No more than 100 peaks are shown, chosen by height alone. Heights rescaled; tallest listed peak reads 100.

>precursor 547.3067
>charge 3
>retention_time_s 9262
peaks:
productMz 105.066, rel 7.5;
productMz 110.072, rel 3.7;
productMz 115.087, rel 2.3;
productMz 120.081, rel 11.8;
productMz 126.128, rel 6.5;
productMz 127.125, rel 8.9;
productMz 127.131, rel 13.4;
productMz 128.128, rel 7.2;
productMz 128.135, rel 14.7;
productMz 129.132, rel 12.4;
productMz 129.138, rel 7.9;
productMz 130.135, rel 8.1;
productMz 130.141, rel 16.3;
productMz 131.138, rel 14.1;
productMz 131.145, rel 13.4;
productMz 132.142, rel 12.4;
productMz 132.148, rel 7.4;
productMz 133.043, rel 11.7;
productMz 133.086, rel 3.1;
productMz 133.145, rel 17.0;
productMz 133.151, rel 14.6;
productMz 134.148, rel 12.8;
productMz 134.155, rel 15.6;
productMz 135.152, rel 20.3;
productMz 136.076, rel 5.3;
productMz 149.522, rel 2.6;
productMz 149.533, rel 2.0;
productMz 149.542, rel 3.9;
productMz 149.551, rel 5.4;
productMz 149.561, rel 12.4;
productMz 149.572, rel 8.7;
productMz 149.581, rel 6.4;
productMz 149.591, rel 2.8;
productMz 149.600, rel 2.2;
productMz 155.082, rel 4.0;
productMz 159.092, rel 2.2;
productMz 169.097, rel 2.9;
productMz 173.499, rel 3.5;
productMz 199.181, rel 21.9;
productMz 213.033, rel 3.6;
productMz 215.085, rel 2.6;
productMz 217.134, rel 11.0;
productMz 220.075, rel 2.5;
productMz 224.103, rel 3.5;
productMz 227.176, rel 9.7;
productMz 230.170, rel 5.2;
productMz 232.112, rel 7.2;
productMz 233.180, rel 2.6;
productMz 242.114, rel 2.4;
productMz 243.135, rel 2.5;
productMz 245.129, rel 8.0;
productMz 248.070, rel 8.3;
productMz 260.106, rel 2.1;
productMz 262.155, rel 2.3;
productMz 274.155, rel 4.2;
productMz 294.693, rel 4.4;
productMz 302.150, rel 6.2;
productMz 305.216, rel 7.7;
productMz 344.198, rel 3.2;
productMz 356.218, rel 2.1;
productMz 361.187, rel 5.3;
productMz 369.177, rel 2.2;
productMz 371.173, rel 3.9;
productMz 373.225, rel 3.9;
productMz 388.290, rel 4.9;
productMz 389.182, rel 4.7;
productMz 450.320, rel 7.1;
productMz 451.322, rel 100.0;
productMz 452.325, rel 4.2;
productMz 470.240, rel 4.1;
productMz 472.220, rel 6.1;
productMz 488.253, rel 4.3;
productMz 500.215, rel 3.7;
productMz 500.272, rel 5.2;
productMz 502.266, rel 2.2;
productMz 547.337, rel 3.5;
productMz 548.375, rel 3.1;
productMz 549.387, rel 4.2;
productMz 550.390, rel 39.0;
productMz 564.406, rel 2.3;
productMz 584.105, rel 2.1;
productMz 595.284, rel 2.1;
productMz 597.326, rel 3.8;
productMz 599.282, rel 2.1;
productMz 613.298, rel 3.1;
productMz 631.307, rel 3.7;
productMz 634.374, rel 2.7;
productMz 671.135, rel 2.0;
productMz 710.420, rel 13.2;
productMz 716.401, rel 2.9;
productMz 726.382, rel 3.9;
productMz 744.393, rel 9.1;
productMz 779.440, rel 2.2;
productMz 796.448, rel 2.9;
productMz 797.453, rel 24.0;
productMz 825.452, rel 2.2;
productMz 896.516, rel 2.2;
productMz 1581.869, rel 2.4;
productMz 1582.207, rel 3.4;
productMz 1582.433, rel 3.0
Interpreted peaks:
451.32  y_1
550.39  y_2
710.42  y_3
797.45  y_4
896.52  y_5
227.18  b_2
356.22  b_3
500.27  b_5
597.33  b_6
744.39  b_7
779.44  y_4-H2O
726.38  b_7-H2O
825.45  b_8-H2O
199.18  a_2
716.40  a_7
155.08  internal-GP
217.13  internal-PF-CO
220.08  internal-SC[Carbamidomethyl]-CO
224.10  internal-SGP-H2O
232.11  internal-C[Carbamidomethyl]V-CO
242.11  internal-SGP
243.14  internal-LE
245.13  internal-PF
248.07  internal-SC[Carbamidomethyl]
260.11  internal-C[Carbamidomethyl]V
302.15  internal-GPF
344.20  internal-PFV
389.18  internal-SGPF
120.08  imm(F)
133.04  imm(C(cam))
305.22  cleaved tag
126.13  reporter
127.13  reporter
127.13  reporter
128.13  reporter
128.14  reporter
129.13  reporter
129.14  reporter
130.14  reporter
130.14  reporter
131.14  reporter
131.15  reporter
132.14  reporter
132.15  reporter
133.15  reporter
133.15  reporter
134.15  reporter
134.16  reporter
135.15  reporter
452.33  y_1 M+1
What it could be:
* ILESGPFVSC[Carbamidomethyl]VK[TMTpro] (prob. 99%)
Modified residues: carbamidomethylation on C10 and a TMTpro tag on K12; Chemical formula: C68[13C]7H123N15[15N]2O21S; Monoisotopic mass: 1638.8976 Da; Mass error: +0.4 ppm; Share of listed intensity explained: 75%; Backbone bonds with an ion: 9 of 11; Organism: Bos taurus; Measured neutral mass: 1638.898 Da; Order taken from the database: S4-G5

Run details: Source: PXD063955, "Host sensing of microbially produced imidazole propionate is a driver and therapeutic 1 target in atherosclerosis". Species sampled: Mus musculus. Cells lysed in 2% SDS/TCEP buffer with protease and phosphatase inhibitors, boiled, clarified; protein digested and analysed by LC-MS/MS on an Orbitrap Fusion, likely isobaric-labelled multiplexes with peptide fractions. Peptides were produced with trypsin as the protease. The measurements used Orbitrap Fusion as the mass spectrometer and HCD for fragmentation.